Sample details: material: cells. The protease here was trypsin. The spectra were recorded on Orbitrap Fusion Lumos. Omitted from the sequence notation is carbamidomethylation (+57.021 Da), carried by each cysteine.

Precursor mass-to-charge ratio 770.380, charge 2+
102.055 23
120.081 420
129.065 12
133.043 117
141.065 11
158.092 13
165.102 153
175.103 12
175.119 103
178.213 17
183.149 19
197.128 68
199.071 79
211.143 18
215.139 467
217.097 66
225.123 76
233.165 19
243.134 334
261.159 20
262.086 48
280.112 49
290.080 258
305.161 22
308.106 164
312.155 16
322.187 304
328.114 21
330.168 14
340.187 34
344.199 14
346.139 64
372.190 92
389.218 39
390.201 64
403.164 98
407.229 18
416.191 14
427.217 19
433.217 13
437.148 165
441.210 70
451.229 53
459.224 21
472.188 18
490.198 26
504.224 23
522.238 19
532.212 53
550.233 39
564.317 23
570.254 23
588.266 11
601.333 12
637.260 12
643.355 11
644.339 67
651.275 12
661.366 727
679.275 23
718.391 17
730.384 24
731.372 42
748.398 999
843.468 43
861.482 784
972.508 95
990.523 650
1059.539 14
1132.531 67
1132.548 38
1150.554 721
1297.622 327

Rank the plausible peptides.
ELFCELSPLEFR, 0.99

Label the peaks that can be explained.
a_1 (102.055), imm F (120.081), imm C(cam) (133.043), y_1-NH3 (158.092), y_1 (175.119), internal PL-CO (183.149), internal PL (211.143), a_2 (215.139), b_2-H2O (225.123), internal LF-CO (233.165), b_2 (243.134), internal LF (261.159), internal CE-CO (262.086), internal FC-CO (280.112), internal CE (290.080), y_2-NH3 (305.161), internal FC (308.106), internal ELS-H2O (312.155), y_2 (322.187), internal ELS (330.168), internal PLE (340.187), b_3-H2O (372.190), b_3 (390.201), internal CEL (403.164), internal ELSP (427.217), y_3-H2O (433.217), internal FCE (437.148), y_3 (451.229), internal CELS (490.198), a_4 (522.238), b_4 (550.233), y_4 (564.317), y_5-H2O (643.355), y_5-NH3 (644.339), y_5 (661.366), b_5 (679.275), y_6-H2O (730.384), y_6-NH3 (731.372), y_6 (748.398), y_7-H2O (843.468), y_7 (861.482), y_8-H2O (972.508), y_8 (990.523), y_9-H2O (1132.548), y_9 (1150.554), y_10 (1297.622)